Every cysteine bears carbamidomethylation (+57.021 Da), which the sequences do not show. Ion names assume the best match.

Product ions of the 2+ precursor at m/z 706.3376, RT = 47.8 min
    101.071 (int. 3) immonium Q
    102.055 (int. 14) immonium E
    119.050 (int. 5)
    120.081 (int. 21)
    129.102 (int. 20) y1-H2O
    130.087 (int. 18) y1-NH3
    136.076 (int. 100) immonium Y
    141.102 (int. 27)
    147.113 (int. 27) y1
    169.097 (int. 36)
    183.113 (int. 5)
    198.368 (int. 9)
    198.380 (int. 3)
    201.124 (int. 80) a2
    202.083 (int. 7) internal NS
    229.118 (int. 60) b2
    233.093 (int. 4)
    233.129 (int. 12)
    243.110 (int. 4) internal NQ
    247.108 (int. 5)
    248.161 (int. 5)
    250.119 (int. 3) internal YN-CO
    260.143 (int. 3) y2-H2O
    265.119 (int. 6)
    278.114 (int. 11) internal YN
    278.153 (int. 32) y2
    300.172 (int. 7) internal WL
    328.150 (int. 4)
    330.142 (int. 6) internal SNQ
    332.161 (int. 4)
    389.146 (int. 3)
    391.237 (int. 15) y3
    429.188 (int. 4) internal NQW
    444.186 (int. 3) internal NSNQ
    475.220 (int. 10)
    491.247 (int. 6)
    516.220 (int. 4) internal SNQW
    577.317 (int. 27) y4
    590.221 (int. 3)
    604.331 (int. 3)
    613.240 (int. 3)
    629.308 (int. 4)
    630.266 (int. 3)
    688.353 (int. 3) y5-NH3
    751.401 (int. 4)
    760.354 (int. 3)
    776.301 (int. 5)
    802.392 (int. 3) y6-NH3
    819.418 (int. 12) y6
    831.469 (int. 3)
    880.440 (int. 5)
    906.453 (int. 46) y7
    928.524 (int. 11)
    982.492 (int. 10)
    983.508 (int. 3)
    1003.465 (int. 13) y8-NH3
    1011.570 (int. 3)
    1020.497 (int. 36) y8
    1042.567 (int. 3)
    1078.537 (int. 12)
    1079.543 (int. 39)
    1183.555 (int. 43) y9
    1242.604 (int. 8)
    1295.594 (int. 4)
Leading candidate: VEYNSNQWLMK
Estimated probability: 0.99
PTMs: none; Formula: C63H94N16O19S; Matched intensity: 67%; Bonds covered: 8 of 10; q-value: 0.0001
Looks chimeric with: APYPTEFINETK, 2+, precursor 705.35. Ions: 169.10 b2, 248.16 y2, 332.16 b3, 491.25 y4, 604.33 y5, 751.40 y6, 880.44 y7, 1078.54 y9

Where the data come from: The material is from Schistosoma mansoni. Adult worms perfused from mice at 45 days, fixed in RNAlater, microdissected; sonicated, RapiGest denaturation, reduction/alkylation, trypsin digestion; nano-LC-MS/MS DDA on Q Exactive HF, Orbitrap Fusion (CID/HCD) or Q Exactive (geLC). Sample conditions: material: esophageal fragment; time: adult, 45 days after mouse infection. Digestion of the proteins employed trypsin.